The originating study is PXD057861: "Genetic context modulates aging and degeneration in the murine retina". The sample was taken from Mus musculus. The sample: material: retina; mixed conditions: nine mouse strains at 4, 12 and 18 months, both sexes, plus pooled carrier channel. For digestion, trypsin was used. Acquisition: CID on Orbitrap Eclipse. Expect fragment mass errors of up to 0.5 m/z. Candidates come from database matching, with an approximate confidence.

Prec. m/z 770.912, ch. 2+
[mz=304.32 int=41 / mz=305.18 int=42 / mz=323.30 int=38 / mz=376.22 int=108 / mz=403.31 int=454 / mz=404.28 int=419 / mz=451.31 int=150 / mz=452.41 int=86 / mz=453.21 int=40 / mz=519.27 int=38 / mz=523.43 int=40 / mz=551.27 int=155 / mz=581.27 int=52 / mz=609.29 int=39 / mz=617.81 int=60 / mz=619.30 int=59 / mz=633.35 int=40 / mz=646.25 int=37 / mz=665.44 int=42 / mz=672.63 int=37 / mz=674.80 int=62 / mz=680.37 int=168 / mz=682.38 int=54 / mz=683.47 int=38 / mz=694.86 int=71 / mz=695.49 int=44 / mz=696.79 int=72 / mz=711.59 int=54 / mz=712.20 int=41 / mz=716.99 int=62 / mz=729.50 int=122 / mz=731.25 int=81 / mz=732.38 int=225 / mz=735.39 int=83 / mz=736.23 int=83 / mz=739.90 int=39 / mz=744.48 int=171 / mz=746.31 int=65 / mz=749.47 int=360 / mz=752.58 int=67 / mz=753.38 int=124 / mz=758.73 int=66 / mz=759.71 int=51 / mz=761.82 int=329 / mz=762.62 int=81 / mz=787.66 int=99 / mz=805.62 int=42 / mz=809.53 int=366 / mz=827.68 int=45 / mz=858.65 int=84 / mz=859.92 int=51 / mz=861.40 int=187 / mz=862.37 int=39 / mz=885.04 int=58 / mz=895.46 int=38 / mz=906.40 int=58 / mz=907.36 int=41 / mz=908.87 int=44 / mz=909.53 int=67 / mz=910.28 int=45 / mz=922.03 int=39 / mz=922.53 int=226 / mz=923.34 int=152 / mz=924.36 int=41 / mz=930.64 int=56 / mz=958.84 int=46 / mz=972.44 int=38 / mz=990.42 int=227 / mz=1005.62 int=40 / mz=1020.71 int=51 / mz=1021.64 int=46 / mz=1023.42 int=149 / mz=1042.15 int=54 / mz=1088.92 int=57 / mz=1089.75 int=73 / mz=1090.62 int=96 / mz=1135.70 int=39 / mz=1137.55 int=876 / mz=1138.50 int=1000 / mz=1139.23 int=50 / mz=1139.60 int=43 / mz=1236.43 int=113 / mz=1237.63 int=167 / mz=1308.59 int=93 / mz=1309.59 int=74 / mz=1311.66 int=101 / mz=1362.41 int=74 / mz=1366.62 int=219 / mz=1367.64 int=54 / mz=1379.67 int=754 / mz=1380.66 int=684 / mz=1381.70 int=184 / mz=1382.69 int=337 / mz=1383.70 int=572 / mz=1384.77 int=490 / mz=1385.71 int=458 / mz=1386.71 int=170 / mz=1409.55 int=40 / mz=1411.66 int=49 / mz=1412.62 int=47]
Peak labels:
| m/z | ion |
|---|---|
| 1138.50 | b(7) |
| 1137.55 | y(9) |
| 403.31 | y(3) |
| 809.53 | b(4) |
| 761.82 | precursor-H2O++ |
| 990.42 | y(8) |
| 922.53 | b(5) |
| 732.38 | y(6) |
| 1366.62 | b(9) |
| 861.40 | y(7) |
| 680.37 | b(3) |
| 1237.63 | b(8) |
| 551.27 | b(2) |
| 923.34 | b(5) isotope |
| 1023.42 | b(6) |
| 376.22 | a(1) |
| 619.30 | y(5) |
| 1367.64 | b(9) isotope |
| 1005.62 | b(6)-H2O |
| 523.43 | a(2) |
| 862.37 | y(7) isotope |
| 972.44 | y(8)-H2O |
Proposed sequence: [TMTpro]-VFEELTDVER, 0.99
Modified residues: a TMTpro tag on the N-terminus | Elemental formula: C62[13C]7H110N14[15N]2O23 | Calculated monoisotopic mass: 1539.8105 Da | Matched intensity: 38% | Protein: Cone cGMP-specific 3',5'-cyclic phosphodiesterase subunit alpha' (Pde6c, Q91ZQ1) | Residues: 250-259 | Observed mass: 1539.809 Da